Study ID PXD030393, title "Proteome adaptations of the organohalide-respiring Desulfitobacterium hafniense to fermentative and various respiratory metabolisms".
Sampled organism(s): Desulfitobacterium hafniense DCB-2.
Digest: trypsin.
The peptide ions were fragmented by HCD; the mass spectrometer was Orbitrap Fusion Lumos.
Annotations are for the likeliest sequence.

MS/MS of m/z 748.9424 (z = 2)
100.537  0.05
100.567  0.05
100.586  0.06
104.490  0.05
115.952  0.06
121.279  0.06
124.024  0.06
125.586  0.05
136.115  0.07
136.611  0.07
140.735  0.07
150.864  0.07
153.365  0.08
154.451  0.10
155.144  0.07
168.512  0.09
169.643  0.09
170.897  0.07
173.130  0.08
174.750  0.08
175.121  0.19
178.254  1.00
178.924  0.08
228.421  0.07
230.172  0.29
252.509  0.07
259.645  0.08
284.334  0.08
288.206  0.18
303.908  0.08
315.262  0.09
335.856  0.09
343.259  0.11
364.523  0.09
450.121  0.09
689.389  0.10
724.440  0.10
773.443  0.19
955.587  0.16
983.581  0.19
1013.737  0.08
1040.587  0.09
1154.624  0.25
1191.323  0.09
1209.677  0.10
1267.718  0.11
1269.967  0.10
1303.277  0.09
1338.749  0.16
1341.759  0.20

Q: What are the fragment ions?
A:
175.121  y1
288.206  y2
724.440  y6
1040.587  y10
1154.624  y11
343.259  b1
773.443  b6
983.581  b8
1209.677  b10
315.262  a1
955.587  a8
230.172  tag ion

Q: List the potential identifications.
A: (+229.16)-LNSGTAPIPELR (prob. 0.99)

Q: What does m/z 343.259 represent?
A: Identity of m/z 343.259: b1 - the first residue (L), charge 1+.

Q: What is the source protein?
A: 5-methylthioadenosine/S-adenosylhomocysteine deaminase (mtaD, B8FRL9), residues 278 to 289.